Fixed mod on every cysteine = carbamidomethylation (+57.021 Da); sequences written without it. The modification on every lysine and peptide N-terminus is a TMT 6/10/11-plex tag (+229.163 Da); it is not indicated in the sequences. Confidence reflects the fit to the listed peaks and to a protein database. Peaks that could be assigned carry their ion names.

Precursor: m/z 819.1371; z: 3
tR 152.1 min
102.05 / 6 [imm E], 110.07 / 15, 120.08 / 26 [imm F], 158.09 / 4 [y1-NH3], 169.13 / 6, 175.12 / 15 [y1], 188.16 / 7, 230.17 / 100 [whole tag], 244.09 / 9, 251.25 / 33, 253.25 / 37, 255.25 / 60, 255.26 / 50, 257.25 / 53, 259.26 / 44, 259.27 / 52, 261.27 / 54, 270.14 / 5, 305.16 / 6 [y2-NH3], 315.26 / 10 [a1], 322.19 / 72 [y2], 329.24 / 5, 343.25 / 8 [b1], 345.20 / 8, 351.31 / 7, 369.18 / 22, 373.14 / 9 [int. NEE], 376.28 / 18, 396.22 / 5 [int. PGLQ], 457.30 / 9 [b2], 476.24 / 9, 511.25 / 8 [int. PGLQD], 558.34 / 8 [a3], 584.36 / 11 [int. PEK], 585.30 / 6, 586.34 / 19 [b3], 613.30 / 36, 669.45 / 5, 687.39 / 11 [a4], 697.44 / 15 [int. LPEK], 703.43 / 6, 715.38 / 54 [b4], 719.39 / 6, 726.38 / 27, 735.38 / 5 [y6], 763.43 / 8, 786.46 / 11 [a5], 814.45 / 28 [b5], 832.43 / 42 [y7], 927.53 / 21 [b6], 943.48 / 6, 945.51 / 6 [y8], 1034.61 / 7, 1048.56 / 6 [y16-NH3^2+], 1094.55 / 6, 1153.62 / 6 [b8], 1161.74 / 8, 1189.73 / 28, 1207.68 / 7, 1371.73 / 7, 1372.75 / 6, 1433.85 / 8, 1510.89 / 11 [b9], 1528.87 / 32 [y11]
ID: LNEEVLPEKIPGLQDFR
Certainty: 99%
Mods: only the fixed ones
Theoretical neutral mass: 2454.3888 Da
Precursor mass error: +0.3 ppm
Explained intensity: 46%
Source protein: NADH dehydrogenase (Ubiquinone) 1 alpha subcomplex subunit 8 (MGAL_10B040702, A0A8B6DFL9)
Protein's organism: Mytilus galloprovincialis
Measured neutral mass: 2454.389 Da

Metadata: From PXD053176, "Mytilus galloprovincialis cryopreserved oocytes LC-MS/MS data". The biological material was derived from Mytilus galloprovincialis. Sample conditions: material: oocytes; multiplexed conditions: seawater control, DMSO 1.5 M, ethylene glycol 1.5 M, each cryoprotectant with flash freezing or monitored slow freezing; fraction: 5. The digestion used trypsin. Recorded on LTQ Orbitrap Elite.